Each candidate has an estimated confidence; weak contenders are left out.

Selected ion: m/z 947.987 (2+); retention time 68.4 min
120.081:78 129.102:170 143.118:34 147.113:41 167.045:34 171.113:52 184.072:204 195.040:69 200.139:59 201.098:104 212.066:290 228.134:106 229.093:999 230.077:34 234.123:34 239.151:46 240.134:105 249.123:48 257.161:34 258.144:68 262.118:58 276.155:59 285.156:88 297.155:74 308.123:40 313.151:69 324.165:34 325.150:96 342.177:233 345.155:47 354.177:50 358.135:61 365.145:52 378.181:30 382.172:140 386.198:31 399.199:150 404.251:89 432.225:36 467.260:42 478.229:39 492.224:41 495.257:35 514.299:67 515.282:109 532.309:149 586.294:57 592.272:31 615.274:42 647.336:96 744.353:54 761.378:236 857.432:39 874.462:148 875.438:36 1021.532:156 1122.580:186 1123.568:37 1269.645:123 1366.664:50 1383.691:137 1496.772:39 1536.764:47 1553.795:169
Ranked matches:
- NNIGLNFTFINDQKEK [very high, 99%]
Theoretical neutral mass: 1893.9585 Da
Matched intensity: 80%
Precursor neutral mass: 1893.959 Da
Stretches of unproven order: none
Fragment matches: {"147.11": "y1+", "276.16": "y2+", "404.25": "y3+", "532.31": "y4+", "647.34": "y5+", "761.38": "y6+", "874.46": "y7+", "1021.53": "y8+", "1122.58": "y9+", "1269.65": "y10+", "1383.69": "y11+", "1496.77": "y12+", "1553.80": "y13+", "229.09": "b2+", "342.18": "b3+", "399.20": "b4+", "129.10": "y1-H2O+", "258.14": "y2-H2O+", "514.30": "y4-H2O+", "515.28": "y4-NH3+", "744.35": "y6-NH3+", "1366.66": "y11-NH3+", "1536.76": "y13-NH3+", "212.07": "b2-NH3+", "324.17": "b3-H2O+", "325.15": "b3-NH3+", "382.17": "b4-NH3+", "495.26": "b5-NH3+", "201.10": "a2+", "143.12": "internal-IG-CO", "171.11": "internal-IG", "200.14": "internal-NI-CO", "228.13": "internal-NI", "230.08": "internal-ND", "234.12": "internal-NF-CO", "249.12": "internal-FT", "257.16": "internal-QK", "262.12": "internal-NF", "285.16": "internal-NIG", "358.14": "internal-NDQ", "432.23": "internal-GLNF", "120.08": "imm. F"}

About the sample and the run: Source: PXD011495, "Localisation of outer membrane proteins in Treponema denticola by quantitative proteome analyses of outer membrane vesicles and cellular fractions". In terms of species, the sample is from Treponema denticola ATCC 35405. The sample: strain: ATCC 35405. The peptides come from proteins digested with trypsin. MS used: Q Exactive.